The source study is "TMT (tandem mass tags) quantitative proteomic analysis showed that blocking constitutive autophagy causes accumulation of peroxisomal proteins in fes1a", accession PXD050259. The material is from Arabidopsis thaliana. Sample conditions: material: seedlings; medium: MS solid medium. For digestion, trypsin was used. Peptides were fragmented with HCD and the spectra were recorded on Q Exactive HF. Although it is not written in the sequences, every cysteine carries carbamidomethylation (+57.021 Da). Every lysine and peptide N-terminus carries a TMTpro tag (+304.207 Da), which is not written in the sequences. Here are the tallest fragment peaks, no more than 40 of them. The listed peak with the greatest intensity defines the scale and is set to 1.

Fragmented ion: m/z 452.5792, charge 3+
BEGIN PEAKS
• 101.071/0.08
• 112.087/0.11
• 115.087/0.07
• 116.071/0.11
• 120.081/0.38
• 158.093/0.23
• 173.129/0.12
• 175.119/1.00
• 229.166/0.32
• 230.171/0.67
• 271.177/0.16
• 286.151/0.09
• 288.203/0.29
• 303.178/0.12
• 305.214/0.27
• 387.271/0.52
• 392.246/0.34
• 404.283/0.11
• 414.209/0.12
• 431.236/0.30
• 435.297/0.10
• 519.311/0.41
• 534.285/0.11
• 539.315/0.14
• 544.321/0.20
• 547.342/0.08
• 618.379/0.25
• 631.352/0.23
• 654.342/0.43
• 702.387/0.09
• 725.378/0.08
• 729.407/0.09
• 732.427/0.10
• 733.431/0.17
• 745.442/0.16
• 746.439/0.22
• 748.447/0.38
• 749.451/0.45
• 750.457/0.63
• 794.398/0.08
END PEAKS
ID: SFDASLQQR 99%
Chemical formula: C52[13C]7H95N15[15N]2O19
Calculated mass: 1354.7166 Da
Precursor mass error: -0.6 ppm
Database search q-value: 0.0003
Residues the ladder does not order: none
Fragment ions:
101.07,Imm-Q
112.09,Imm-R-NH3
120.08,Imm-F
158.09,y1-NH3
175.12,y1
286.15,y2-NH3
303.18,y2
305.21,intact tag
392.25,b1
414.21,y3-NH3
431.24,y3
539.32,b2
544.32,y4
631.35,y5
654.34,b3
702.39,y6
725.38,b4
794.40,b5-H2O